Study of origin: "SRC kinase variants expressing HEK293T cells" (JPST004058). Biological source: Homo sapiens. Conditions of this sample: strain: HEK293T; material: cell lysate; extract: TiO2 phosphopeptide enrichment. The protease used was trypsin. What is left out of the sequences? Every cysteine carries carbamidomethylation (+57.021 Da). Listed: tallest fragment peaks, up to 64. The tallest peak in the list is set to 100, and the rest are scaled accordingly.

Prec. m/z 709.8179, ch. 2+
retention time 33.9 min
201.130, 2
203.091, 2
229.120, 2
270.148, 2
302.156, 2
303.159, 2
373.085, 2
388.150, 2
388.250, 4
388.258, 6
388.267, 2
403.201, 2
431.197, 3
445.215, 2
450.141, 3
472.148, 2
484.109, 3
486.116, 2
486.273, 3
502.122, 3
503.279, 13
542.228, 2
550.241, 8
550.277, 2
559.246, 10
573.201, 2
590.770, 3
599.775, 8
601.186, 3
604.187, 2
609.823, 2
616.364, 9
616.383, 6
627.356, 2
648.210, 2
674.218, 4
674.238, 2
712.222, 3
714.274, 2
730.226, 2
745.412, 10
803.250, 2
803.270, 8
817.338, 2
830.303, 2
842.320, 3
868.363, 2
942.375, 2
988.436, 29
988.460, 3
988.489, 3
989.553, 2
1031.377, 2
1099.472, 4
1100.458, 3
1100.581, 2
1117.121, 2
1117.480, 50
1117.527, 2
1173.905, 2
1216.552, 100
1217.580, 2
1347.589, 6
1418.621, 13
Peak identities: 388.258 -> y3 | 503.279 -> y4 | 616.364 -> y5 | 745.412 -> y6 | 988.436 -> y7 | 1117.480 -> y8 | 559.246 -> y8^2+ | 1216.552 -> y9 | 1347.589 -> y10 | 302.156 -> b3 | 431.197 -> b4 | 674.218 -> b5 | 803.270 -> b6 | 1031.377 -> b8 | 1099.472 -> y8-H2O | 1100.458 -> y8-NH3 | 550.241 -> y8-H2O^2+ | 599.775 -> y9-H2O^2+ | 403.201 -> a4 | 1418.621 -> prec | 229.120 -> internal VE | 472.148 -> internal VEY[Phospho] | 484.109 -> internal EY[Phospho]E-H2O | 502.122 -> internal EY[Phospho]E
Suggested sequence: AMVEY[Phospho]EIDLQK (almost certain, 99%)
Calculated monoisotopic mass: 1417.6200 Da
Error: +0.9 ppm
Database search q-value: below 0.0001
Source protein: Poly [ADP-ribose] polymerase 1 (PARP1, P09874)
Residues: 685-695
Neutral mass: 1417.621 Da